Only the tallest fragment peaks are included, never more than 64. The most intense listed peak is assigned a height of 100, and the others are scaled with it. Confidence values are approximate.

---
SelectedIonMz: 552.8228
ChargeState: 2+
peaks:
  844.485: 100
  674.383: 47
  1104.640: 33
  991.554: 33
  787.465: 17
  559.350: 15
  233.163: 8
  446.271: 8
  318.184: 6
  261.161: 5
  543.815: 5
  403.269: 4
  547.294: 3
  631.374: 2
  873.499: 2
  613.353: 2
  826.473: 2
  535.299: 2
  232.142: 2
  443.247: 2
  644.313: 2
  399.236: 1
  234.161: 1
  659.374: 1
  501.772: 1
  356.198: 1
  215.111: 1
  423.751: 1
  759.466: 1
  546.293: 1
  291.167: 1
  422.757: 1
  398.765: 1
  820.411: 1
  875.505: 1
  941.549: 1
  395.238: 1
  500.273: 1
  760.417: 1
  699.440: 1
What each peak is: 232.142 is y2 +GR, 446.271 is y3 +K(+86.04), 559.350 is y4 +I, 674.383 is y5 +D, 787.465 is y6 +L, 844.485 is y7 +G, 991.554 is y8 +F, 261.161 is b2 +LF, 318.184 is b3 +G, 546.293 is b5 +LD, 659.374 is b6 +I, 873.499 is b7 +K(+86.04), 215.111 is y2-NH3, 826.473 is y7-H2O, 233.163 is a2, 543.815 is p-H2O²⁺, 1104.640 is p, 443.247 is DIK(+86.04) internal, 500.273 is DIK(+86.04)G internal
Potential peptides: {"LFGLDIK(+86.04)GR": "90%"}
Elemental formula: C51H85N13O14
Taxon: Mus musculus

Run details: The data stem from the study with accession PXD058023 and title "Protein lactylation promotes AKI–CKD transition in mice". Species sampled: Mus musculus. Conditions of this sample: material: kidney. The proteins were cleaved with trypsin. MS instrument: timsTOF Pro. Fragments with a clear isotope pattern were recalculated as singly charged ions.